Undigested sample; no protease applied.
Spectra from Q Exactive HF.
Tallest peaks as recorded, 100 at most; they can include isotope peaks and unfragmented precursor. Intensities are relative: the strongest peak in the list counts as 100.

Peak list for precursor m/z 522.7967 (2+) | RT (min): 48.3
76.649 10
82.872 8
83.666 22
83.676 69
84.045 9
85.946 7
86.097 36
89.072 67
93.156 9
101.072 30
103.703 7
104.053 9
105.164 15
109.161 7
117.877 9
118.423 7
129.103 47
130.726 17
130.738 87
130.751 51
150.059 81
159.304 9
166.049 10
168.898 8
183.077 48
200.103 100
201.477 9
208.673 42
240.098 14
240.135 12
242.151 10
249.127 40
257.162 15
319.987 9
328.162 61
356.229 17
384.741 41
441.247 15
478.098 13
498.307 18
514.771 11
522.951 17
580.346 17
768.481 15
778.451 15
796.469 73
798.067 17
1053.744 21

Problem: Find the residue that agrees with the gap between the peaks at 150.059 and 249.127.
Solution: A gap of 99.068 fits valine (V), residue mass 99.068.

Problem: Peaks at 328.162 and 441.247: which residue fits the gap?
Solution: The two peaks differ by 113.085; this matches leucine or isoleucine (L/I), residue mass 113.084.

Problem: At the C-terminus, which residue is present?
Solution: M, that is, methionine.

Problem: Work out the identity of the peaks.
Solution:
mz,ion
150.059,y1
249.127,y2
200.103,b2
328.162,b3
441.247,b4
796.469,b7
183.077,b2-NH3
356.229,QKV internal
498.307,QIQK internal
84.045,imm Q-NH3
86.097,imm L/I
101.072,imm Q
104.053,imm M

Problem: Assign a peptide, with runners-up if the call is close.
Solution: AQQIQKVVM
Estimated probability: 0.99
Not ruled out: nothing close

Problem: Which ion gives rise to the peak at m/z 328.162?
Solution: The peak at m/z 328.162 is b3: the first 3 residues (AQQ), charge 1+.

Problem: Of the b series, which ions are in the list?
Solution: b2, b3, b4 and b7.

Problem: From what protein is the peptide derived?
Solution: Eukaryotic initiation factor 4A-I (EIF4A1, P60842), residues 113 to 121.